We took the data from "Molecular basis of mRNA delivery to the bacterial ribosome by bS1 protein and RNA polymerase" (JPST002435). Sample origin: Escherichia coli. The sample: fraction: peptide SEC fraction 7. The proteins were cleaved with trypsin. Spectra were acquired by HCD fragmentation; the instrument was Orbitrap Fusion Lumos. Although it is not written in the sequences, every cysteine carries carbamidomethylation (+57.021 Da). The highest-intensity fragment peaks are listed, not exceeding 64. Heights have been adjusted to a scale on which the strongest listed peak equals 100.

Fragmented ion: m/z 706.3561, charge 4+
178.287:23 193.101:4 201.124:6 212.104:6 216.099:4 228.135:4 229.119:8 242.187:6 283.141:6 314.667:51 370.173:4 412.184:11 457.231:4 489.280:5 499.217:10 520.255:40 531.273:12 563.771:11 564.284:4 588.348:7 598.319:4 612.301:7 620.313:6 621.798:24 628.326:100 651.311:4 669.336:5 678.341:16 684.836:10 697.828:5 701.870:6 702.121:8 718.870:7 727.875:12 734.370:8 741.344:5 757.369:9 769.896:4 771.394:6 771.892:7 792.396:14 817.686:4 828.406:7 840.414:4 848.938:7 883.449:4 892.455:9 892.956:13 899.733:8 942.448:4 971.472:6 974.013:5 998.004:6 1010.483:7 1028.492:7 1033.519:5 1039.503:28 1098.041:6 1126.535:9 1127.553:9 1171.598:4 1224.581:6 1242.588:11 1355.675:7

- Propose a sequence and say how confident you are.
  EALEKAEEAGVDLVEISPNAEPPVCR
ID confidence: secure, 99%
Alternative assignments: none close

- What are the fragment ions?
  531.27: y4 | 628.33: y5 | 314.67: y5^2 | 757.37: y6 | 828.41: y7 | 942.45: y8 | 1039.50: y9 | 520.26: y9^2 | 1126.54: y10 | 563.77: y10^2 | 620.31: y11^2 | 684.84: y12^2 | 734.37: y13^2 | 771.39: b7 | 971.47: b9 | 1028.49: b10 | 1127.55: b11 | 564.28: b11^2 | 1242.59: b12 | 621.80: b12^2 | 1355.68: b13 | 678.34: b13^2 | 727.88: b14^2 | 792.40: b15^2 | 848.94: b16^2 | 892.46: b17^2 | 998.00: b19^2 | 1033.52: b20^2 | 1098.04: b21^2 | 1010.48: b10-H2O | 1224.58: b12-H2O | 669.34: b13-H2O^2 | 718.87: b14-H2O^2 | 883.45: b17-H2O^2 | 201.12: int. IS | 212.10: int. PN | 228.14: int. AGV | 229.12: int. DL | 283.14: int. PNA | 370.17: int. SPNA | 412.18: int. PNAE | 457.23: int. DLVE | 892.96: b17^2 isotope

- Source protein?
  Translation initiation factor IF-3 (infC, P0A709), residues 41 to 66.

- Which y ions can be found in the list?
  y4, y5, y6, y7, y8, y9, y10, y11, y12 and y13.

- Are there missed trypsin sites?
  The count is 1, after K5.

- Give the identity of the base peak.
  The ion at m/z 628.326 is y5, corresponding to the last 5 residues (PPVCR), charge 1+.